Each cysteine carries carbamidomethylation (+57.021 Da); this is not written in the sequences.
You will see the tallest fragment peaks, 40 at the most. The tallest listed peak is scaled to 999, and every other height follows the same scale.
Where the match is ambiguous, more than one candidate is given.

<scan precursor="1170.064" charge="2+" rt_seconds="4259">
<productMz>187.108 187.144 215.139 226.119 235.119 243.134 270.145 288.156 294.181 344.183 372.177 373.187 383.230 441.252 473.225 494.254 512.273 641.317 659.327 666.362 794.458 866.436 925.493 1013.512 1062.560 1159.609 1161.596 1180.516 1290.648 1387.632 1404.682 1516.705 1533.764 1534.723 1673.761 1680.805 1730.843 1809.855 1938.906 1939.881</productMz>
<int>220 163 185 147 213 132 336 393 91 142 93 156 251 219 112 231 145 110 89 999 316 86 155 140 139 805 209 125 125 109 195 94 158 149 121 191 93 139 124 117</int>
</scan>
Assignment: SVTLEEFENMPHMKPQFFK - 0.99
Cleavages seen: 15 of 18
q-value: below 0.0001
From protein: Transglutaminase-like domain-containing protein (DPMN_165243, A0A9D4EVQ6)
Interpreted peaks:
b2	187.108
TL-CO internal	187.144
TL internal	215.139
PQ internal	226.119
PH internal	235.119
LE internal	243.134
b3-H2O	270.145
b3	288.156
y2	294.181
TLE internal	344.183
LEE internal	372.177
PQF internal	373.187
b4-H2O	383.230
y3	441.252
TLEE internal	473.225
PHMK internal	494.254
b5-H2O	512.273
b6-H2O	641.317
b6	659.327
y5	666.362
y6	794.458
y7	925.493
y8	1062.560
y9	1159.609
b10	1180.516
y10	1290.648
y11	1404.682
y12-NH3	1516.705
y12	1533.764
b14	1673.761
y13	1680.805
y14	1809.855
y15	1938.906

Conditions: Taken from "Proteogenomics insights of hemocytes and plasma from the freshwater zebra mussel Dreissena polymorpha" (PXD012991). The sample originates from Dreissena polymorpha. Proteolysis: trypsin. The mass spectrometer was Q Exactive.